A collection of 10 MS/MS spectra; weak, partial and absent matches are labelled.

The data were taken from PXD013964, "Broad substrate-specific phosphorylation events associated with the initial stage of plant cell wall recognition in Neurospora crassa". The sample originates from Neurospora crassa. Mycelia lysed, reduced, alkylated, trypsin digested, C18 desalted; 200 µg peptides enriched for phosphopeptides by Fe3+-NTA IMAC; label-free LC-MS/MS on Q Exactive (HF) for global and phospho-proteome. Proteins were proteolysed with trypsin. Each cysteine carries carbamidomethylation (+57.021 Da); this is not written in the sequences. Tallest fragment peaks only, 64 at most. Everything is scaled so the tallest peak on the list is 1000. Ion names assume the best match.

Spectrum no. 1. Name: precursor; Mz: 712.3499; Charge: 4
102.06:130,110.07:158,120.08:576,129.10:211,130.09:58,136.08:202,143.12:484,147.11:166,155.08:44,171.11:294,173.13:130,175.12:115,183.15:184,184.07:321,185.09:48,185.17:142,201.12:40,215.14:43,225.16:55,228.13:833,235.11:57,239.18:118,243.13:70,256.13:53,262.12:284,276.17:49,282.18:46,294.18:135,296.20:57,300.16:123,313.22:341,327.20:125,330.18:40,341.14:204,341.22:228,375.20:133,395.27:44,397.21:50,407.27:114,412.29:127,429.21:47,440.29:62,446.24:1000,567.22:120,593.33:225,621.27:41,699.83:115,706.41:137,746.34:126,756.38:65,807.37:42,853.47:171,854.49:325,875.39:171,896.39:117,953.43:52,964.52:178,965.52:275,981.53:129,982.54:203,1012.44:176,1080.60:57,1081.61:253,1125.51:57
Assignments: y1 +R = 175.12, y4 +PSS = 446.24, y7 +AND = 746.34, y8 +E = 875.39, y9 +H = 1012.44, y10 +L = 1125.51, y13²⁺ +TTA = 699.83, y14²⁺ +L = 756.38, b2 +FN = 262.12, b3 +L = 375.20, b5 +MD = 621.27, b8 +FAG = 896.39, y4-NH3 = 429.21, int GPLE = 397.21, imm(E) = 102.06, imm(H) = 110.07, imm(F) = 120.08
What it could be: {"FNLMDFAGPLEVLTTALHEANDPSSR as its M+1 isotope": "90%"}
Formula: C125H193N33O41S
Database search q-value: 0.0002

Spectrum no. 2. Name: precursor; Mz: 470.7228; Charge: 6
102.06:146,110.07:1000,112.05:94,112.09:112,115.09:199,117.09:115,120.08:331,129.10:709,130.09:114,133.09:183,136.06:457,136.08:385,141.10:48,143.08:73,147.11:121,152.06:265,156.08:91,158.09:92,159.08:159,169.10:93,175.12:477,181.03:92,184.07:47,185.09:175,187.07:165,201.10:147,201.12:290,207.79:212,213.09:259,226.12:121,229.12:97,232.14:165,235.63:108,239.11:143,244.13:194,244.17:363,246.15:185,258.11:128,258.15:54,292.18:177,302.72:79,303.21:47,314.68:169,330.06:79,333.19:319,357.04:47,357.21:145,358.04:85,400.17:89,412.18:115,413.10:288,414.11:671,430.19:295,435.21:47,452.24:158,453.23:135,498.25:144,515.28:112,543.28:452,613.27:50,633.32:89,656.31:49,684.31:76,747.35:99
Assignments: y1 +R = 175.12, y2 +G = 232.14, y3 +T = 333.19, y4²⁺ +H = 235.63, y5 +Y = 633.32, y6 +N = 747.35, y10³⁺ = 412.18, b2 +AD = 187.07, b4 +KD = 430.19, b5 +I = 543.28, y1-NH3 = 158.09, y4-H2O = 452.24, a2 = 159.08, a5 = 515.28, int DAA = 258.11, int KDI = 357.21, imm(E) = 102.06, imm(H) = 110.07, imm(R-NH3) = 112.09, imm(Y) = 136.08
What it could be: {"ADKDIIPDAAIRHS[+79.9663]QETENYHTGR as its M+2 isotope": "50%", "ADKDIIPDAAIRHSQET[+79.9663]ENYHTGR as its M+2 isotope": "40%"}

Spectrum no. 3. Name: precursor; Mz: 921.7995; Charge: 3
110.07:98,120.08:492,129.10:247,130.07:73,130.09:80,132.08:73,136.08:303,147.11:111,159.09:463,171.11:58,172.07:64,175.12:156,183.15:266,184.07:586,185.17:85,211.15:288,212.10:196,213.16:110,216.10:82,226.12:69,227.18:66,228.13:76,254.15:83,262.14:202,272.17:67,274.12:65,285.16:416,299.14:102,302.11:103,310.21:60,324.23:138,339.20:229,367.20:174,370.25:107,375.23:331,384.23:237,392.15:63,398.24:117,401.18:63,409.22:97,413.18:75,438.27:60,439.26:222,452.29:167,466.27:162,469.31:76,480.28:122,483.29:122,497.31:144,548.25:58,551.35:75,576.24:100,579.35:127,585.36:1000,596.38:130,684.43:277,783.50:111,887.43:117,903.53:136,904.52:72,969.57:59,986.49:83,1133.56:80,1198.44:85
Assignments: y1 +K = 147.11, y2 +D = 262.14, y3 +L = 375.23, y5 +PI = 585.36, y6 +V = 684.43, y7 +V = 783.50, y8 +W = 969.57, y19²⁺ = 1133.56, b2 +IG = 171.11, b3 +N = 285.16, b4 +L = 398.24, b5 +V = 497.31, b6 +V = 596.38, y1-H2O = 129.10, y1-NH3 = 130.09, b5-NH3 = 480.28, b6-NH3 = 579.35, a4 = 370.25, a5 = 469.31, int GN = 172.07, int PI-CO = 183.15, int LV-CO = 185.17, int PI = 211.15, int PN = 212.10, int LV = 213.16, int IL = 227.18, int NL = 228.13, int DW-CO = 274.12, int PNS = 299.14, int DW = 302.11, int VPI = 310.21, int PIL = 324.23, int GNLV = 384.23, int FED = 392.15, int DWV = 401.18, int PNSN = 413.18, int PILD = 439.26, imm(F) = 120.08, imm(Y) = 136.08, imm(W) = 159.09
What it could be: {"IGNLVVPNSNYCAFEDWVVPILDK as its M+1 isotope": "90%"}
Formula: C127H192N30O37S
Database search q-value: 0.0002

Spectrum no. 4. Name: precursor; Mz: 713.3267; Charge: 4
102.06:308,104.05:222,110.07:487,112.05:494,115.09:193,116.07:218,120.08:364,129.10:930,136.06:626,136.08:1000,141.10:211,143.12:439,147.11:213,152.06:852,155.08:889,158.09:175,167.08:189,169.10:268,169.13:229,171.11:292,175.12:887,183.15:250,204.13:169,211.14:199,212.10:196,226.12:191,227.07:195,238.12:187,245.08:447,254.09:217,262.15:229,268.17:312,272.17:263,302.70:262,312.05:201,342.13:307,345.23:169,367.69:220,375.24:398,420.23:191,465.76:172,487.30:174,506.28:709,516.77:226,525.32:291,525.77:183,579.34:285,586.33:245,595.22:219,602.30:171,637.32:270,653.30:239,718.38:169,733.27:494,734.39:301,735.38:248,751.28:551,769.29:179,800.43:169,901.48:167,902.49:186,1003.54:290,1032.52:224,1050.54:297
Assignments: none
What it could be: unknown

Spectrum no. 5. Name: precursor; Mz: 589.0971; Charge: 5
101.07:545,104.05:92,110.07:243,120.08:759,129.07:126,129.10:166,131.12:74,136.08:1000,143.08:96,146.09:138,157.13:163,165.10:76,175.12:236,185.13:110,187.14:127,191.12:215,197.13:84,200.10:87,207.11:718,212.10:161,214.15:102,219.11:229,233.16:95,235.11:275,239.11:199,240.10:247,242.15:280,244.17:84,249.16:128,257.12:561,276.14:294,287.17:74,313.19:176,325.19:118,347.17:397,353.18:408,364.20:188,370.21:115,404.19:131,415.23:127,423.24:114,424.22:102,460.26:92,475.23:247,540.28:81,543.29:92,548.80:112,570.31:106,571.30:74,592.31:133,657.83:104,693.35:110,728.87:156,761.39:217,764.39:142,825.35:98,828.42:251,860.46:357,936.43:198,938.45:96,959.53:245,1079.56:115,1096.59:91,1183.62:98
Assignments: y1 +R = 175.12, y6 = 761.39, y7 +V = 860.46, y8 +V = 959.53, y9 +H = 1096.59, y9²⁺ = 548.80, y10 +S = 1183.62, y10²⁺ = 592.31, y11²⁺ +M = 657.83, y12²⁺ +A = 693.35, y13²⁺ +A = 728.87, y14²⁺ +A = 764.39, y16²⁺ +GA = 828.42, b2 +AY = 235.11, y4-NH3 = 543.29, y9-NH3 = 1079.56, y9-NH3²⁺ = 540.28, a2 = 207.11, int GA = 129.07, int AA = 143.08, int GAA = 200.10, int PN = 212.10, int LGA = 242.15, int LGAA = 313.19, int SHVV = 423.24, imm(Q) = 101.07, imm(M) = 104.05, imm(H) = 110.07, imm(F) = 120.08, imm(Y) = 136.08
What it could be: {"AYINTNHPNFLGAAAAMSHVVSNKQER as its M+1 isotope": "75%", "AYINTN[+0.9840]HPNFLGAAAAMSHVVSNKQER": "5%", "AYIN[+0.9840]TNHPNFLGAAAAMSHVVSNKQER": "5%", "other": "15%"}

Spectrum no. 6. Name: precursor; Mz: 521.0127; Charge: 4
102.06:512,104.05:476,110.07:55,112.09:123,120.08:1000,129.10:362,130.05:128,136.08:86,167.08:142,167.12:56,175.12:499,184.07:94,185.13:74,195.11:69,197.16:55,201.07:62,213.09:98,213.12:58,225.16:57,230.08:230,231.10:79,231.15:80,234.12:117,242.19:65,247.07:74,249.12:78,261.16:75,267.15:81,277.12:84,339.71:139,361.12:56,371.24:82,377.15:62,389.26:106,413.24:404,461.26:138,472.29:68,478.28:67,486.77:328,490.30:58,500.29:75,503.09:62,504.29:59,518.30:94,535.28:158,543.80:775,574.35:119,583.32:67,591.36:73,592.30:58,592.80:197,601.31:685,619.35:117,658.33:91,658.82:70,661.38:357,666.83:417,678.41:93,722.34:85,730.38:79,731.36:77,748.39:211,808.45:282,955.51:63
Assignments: y1 +R = 175.12, y5 = 678.41, y5²⁺ = 339.71, y6²⁺ +F = 413.24, y7²⁺ +F = 486.77, y8²⁺ +N = 543.80, y9²⁺ +D = 601.31, y10²⁺ +M = 666.83, y11²⁺ +E = 731.36, b2 +KL = 242.19, b3 +F = 389.26, b4 +E = 518.30, b5 +T = 619.35, b6 +E = 748.39, y3-NH3 = 461.26, y4-NH3 = 574.35, y5-NH3 = 661.38, y6-NH3 = 808.45, y7-NH3 = 955.51, y8-NH3²⁺ = 535.28, y9-H2O²⁺ = 592.30, y9-NH3²⁺ = 592.80, y10-NH3²⁺ = 658.33, y11-H2O²⁺ = 722.34, b2-NH3 = 225.16, b3-H2O = 371.24, b4-H2O = 500.29, b6-H2O = 730.38, int ET-H2O = 213.09, int DN = 230.08, int ET = 231.10, int MD = 247.07, int FE-CO = 249.12, int LF = 261.16, int FE = 277.12, int MDN = 361.12, int DNF = 377.15, int SLFR = 504.29, imm(E) = 102.06, imm(M) = 104.05, imm(R-NH3) = 112.09, imm(F) = 120.08
What it could be: {"KLFETEMDNFFSLFRR as its M+1 isotope": "99%"}
Formula: C96H142N24O26S
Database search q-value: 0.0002

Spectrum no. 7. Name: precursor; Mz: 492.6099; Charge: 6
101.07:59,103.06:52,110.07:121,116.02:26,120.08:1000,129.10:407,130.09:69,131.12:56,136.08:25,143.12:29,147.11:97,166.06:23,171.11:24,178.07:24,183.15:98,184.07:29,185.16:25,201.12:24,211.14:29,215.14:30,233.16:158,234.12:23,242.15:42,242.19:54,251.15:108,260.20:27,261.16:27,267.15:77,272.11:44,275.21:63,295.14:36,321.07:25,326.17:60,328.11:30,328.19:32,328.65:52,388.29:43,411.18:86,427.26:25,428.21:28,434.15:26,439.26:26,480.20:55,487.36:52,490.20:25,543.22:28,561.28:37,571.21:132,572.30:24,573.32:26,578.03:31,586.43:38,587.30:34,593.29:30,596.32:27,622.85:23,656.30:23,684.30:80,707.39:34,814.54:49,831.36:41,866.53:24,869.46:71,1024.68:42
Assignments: y1 +K = 147.11, y2 +K = 275.21, y3 +L = 388.29, y4 +V = 487.36, y5 +V = 586.43, y7 +DI = 814.54, y9 +PI = 1024.68, b2 +IH = 251.15, b3 +C = 411.18, b4 +C = 571.21, b5 +L = 684.30, b6 +F = 831.36, y1-H2O = 129.10, y1-NH3 = 130.09, a4 = 543.22, a5 = 656.30, int PI-CO = 183.15, int SL = 201.12, int PI = 211.14, int LF-CO = 233.16, int IQ = 242.15, int LK = 242.19, int LF = 261.16, int FF-CO = 267.15, int FF = 295.14, int CC = 321.07, int PID = 326.17, int DIV = 328.19, int DIVV = 427.26, int CCL = 434.15, int PIDI = 439.26, imm(Q) = 101.07, imm(H) = 110.07, imm(F) = 120.08
What it could be: {"IHCCLFFIQPSGHSLKPIDIVVLKK as its M+1 isotope": "95%"}
Formula: C137H221N35O33S2
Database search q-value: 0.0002

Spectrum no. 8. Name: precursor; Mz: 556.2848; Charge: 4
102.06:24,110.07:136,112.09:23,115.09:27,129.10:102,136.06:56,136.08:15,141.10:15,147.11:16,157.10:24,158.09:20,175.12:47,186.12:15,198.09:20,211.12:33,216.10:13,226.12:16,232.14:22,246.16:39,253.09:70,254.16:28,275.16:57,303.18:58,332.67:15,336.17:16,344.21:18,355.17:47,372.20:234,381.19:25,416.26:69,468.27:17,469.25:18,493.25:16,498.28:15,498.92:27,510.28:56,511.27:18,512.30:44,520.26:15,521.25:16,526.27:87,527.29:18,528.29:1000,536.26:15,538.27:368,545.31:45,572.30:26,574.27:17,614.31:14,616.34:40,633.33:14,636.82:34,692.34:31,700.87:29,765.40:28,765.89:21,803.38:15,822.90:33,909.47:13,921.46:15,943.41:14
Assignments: y1 +R = 175.12, y2 +G = 232.14, y3 +A = 303.18, y4 +I = 416.26, y5 +E = 545.31, y6 +A = 616.34, y10²⁺ = 572.30, y11²⁺ +E = 636.82, y12²⁺ +K = 700.87, y13²⁺ +E = 765.40, y14²⁺ +D = 822.90, y16³⁺ +PV = 614.31, b2 +HD = 253.09, b3 +K = 381.19, b6 +PVD = 692.34, b13²⁺ = 803.38, y1-NH3 = 158.09, y5-H2O = 527.29, int KERN = 528.29, imm(E) = 102.06, imm(H) = 110.07, imm(R-NH3) = 112.09
What it could be: {"HDKPVDEKERNEQAEIAGR as its M+1 isotope": "99%"}
Formula: C91H149N31O34
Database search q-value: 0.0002

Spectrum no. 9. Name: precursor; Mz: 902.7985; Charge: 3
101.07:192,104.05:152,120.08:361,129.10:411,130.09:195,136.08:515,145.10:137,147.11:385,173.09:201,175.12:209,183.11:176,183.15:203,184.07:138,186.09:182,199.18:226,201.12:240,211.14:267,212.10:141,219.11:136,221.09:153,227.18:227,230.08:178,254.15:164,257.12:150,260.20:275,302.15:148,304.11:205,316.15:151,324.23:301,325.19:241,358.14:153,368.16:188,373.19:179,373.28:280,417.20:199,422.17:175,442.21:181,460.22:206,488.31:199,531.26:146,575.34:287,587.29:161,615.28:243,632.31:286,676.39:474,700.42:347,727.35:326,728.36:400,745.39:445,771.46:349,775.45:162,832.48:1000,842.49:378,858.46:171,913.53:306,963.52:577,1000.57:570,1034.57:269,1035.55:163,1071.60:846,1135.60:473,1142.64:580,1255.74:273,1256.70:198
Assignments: y1 +K = 147.11, y2 +L = 260.20, y3 +L = 373.28, y4 +D = 488.31, y5 +S = 575.34, y6 +T = 676.39, y7 +V = 775.45, y8 +G = 832.48, y9 +M = 963.52, y10 +A = 1034.57, y11 +T = 1135.60, b2 +YG = 221.09, b4 +SN = 422.17, b6 +PL = 632.31, b7 +I = 745.39, b8 +I = 858.46, y1-H2O = 129.10, y1-NH3 = 130.09, b6-NH3 = 615.28, b7-NH3 = 728.36, int GAG = 186.09, int GGD = 230.08, int QGA = 257.12, int TSD = 304.11, int DVT = 316.15, int PLI = 324.23, int NPL = 325.19, int TSDL = 417.20, imm(Q) = 101.07, imm(M) = 104.05, imm(Y) = 136.08
What it could be: {"YGSNPLIIQGAGAGGDVTAMGVTSDLLK as its M+1 isotope": "95%"}
Formula: C117H193N31O40S
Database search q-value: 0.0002

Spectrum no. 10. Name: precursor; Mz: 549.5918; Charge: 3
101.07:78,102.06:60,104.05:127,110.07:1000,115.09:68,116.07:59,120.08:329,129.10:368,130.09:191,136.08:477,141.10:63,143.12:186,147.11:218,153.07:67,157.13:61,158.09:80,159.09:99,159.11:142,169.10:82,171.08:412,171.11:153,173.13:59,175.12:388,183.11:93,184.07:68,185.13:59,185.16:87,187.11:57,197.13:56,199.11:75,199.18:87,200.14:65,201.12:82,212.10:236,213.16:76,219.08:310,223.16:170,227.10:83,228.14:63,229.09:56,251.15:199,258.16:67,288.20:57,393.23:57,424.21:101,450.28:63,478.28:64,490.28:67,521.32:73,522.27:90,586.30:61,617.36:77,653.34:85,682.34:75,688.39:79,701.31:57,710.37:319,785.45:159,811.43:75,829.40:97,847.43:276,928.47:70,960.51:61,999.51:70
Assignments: y1 +R = 175.12, y4 +LMA = 490.28, y5 +Y = 653.34, y6 +G = 710.37, y7 +H = 847.43, y7²⁺ = 424.21, y8 +I = 960.51, y10²⁺ +PN = 586.30, y1-NH3 = 158.09, a2 = 219.08, imm(M) = 104.05, imm(H) = 110.07, imm(Y) = 136.08
What it could be: {"DMNNPNIHGYLMAR as its M+1 isotope": "95%"}
Formula: C69H108N22O21S2
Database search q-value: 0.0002